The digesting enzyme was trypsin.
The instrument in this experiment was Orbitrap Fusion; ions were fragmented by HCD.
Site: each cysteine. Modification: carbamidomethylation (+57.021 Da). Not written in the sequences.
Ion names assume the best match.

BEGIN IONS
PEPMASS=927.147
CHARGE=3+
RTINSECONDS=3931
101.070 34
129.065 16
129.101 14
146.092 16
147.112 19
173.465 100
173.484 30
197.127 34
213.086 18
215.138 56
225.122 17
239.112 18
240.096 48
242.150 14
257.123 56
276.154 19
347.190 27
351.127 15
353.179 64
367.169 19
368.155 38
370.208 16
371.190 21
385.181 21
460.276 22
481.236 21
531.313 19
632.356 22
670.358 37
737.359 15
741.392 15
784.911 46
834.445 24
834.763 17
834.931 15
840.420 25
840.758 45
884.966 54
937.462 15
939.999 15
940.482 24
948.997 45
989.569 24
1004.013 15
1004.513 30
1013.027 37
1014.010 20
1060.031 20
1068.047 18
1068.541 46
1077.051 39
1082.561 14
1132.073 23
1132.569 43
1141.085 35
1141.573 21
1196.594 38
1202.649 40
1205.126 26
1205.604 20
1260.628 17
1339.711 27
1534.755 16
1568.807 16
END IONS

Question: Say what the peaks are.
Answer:
147.112	y(1) +K
276.154	y(2) +E
347.190	y(3) +A
460.276	y(4) +L
531.313	y(5) +A
632.356	y(6) +T
1202.649	y(11)
1339.711	y(12) +H
670.358	y(12)++
741.392	y(14)++ +AA
1568.807	y(15) +S
784.911	y(15)++
834.445	y(16)++ +V
884.966	y(17)++ +T
948.997	y(18)++ +Q
1013.027	y(19)++ +Q
1077.051	y(20)++ +Q
1141.085	y(21)++ +Q
371.190	b(3) +EIQ
129.101	y(1)-H2O
939.999	y(18)-H2O++
940.482	y(18)-NH3++
1004.013	y(19)-H2O++
1004.513	y(19)-NH3++
1068.047	y(20)-H2O++
1068.541	y(20)-NH3++
1132.073	y(21)-H2O++
1132.569	y(21)-NH3++
1196.594	y(22)-NH3++
1260.628	y(23)-NH3++
225.122	b(2)-H2O
353.179	b(3)-H2O
481.236	b(4)-H2O
737.359	b(6)-H2O
215.138	a(2)
242.150	internal IQ
257.123	internal QQ
367.169	internal SAAH
370.208	internal IQQ
385.181	internal QQQ
101.070	Imm-Q

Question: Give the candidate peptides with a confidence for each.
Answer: EIQQQQQQTVSAAHSQELLTALAEK
Match confidence: 99%

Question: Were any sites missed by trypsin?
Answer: No missed cleavages.

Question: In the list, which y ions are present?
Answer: y1, y2, y3, y4, y5, y6, y11, y12, y14, y15, y16, y17, y18, y19, y20 and y21.

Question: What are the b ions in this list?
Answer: b3.

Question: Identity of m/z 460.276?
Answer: m/z 460.276, ion y(4), the last 4 residues (LAEK), charge 1+.